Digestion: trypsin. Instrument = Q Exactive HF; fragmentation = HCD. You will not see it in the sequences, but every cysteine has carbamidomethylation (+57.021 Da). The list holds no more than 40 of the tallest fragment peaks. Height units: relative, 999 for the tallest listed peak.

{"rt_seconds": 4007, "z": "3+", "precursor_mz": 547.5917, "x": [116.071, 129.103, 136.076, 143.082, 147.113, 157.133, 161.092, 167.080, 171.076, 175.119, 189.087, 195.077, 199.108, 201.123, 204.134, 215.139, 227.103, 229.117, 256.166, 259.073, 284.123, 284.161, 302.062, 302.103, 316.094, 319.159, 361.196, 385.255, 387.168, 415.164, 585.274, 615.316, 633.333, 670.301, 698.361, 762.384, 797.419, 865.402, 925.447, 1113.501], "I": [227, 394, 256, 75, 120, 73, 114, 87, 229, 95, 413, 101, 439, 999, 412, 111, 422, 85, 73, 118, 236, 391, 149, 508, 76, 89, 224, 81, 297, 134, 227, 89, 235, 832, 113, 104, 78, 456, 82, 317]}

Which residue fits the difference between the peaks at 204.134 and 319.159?
The step is 115.025; aspartate (D) has residue mass 115.027 and matches it.

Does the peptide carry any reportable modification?
No, none.

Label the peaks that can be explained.
147.113: y1 +K; 204.134: y2 +G; 319.159: y3 +D; 633.333: y5 +WK; 762.384: y6 +E; 925.447: y7 +Y; 1113.501: y9 +GM; 670.301: y11^2+ +PE; 189.087: b2 +ST; 129.103: y1-H2O; 615.316: y5-H2O; 171.076: b2-H2O; 284.161: b3-H2O; 161.092: a2; 284.123: int PEG; 415.164: int PEGM; 136.076: imm. Y

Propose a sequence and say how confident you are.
{"STIPEGMYEWKDGK": "99%"}